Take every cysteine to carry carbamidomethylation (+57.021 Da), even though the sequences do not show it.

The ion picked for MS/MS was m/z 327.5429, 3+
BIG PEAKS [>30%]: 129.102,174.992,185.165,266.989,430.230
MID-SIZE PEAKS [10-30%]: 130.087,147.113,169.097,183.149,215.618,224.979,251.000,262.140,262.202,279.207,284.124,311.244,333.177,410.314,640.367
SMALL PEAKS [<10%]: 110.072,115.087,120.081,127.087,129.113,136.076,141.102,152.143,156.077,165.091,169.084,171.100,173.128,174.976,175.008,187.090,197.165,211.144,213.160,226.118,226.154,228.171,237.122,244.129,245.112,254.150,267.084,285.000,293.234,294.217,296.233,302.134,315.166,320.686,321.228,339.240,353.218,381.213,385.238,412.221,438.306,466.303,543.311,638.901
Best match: LVKPLPADK
Match confidence: 99%
Elemental formula: C46H81N11O12
Monoisotopic mass: 979.6066 Da
Matched intensity: 48%
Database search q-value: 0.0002
From protein: Saxitoxin and tetrodotoxin-binding protein 1 (LOC106611802, A0A1S3SU51)
Location: 37-45
Stretches of unproven order: L1-V2
Fragment annotation:
ion	m/z
y1	147.113
y2	262.140
y3	333.177
y4	430.230
y4^2	215.618
y5	543.311
y6	640.367
y6^2	320.686
b2	213.160
b4	438.306
y1-H2O	129.102
y1-NH3	130.087
y2-H2O	244.129
y2-NH3	245.112
y3-H2O	315.166
y4-H2O	412.221
b4-NH3^2	211.144
a2	185.165
a4	410.314
internal PAD	284.124
internal KPL	339.240

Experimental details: Sample source (organism): Salmo salar. The sample: material: blood serum. The peptides come from proteins digested with trypsin. Acquisition: HCD on Q Exactive.